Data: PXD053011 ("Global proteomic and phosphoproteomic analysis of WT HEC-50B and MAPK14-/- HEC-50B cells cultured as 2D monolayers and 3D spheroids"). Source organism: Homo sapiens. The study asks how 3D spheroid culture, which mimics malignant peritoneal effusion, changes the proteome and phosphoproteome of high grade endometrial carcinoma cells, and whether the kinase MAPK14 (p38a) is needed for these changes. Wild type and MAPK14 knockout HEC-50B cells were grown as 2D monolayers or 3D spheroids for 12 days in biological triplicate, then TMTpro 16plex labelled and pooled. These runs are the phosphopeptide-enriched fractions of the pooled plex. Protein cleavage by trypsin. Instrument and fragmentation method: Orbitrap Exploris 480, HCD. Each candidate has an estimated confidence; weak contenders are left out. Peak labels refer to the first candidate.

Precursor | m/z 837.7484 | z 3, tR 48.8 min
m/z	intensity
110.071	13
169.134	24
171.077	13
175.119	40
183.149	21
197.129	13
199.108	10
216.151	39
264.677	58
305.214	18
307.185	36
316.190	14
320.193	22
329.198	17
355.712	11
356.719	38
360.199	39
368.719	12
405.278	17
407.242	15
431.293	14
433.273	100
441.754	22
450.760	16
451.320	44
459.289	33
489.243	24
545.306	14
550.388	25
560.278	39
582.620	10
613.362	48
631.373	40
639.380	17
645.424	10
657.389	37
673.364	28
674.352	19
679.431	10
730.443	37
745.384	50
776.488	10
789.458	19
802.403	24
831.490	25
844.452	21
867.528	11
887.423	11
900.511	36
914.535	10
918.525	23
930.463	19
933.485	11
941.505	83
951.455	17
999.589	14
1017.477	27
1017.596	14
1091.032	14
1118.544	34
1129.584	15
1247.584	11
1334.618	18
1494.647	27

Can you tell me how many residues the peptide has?
Residues: 20.

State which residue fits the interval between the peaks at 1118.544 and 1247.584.
The two peaks differ by 129.040; this matches glutamate (E), residue mass 129.043.

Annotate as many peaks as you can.
175.119 [y1 +R]; 360.199 [y3 +GQ]; 489.243 [y4 +E]; 560.278 [y5 +A]; 673.364 [y6 +L]; 802.403 [y7 +E]; 930.463 [y8 +Q]; 1118.544 [y10 +TS]; 1247.584 [y11 +E]; 1334.618 [y12 +S]; 1494.647 [y13 +C[Carbamidomethyl]]; 433.273 [b1 +[TMTpro]-Q]; 631.373 [b3 +PT]; 730.443 [b4 +V]; 831.490 [b5 +T]; 918.525 [b6 +S]; 1017.596 [b7 +V]; 613.362 [b3-H2O]; 900.511 [b6-H2O]; 405.278 [a1]; 199.108 [PT internal]; 305.214 [whole tag]

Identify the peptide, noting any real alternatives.
[TMTpro]-QPTVTSVC[Carbamidomethyl]SETSQELAEGQR
Estimated confidence: 0.99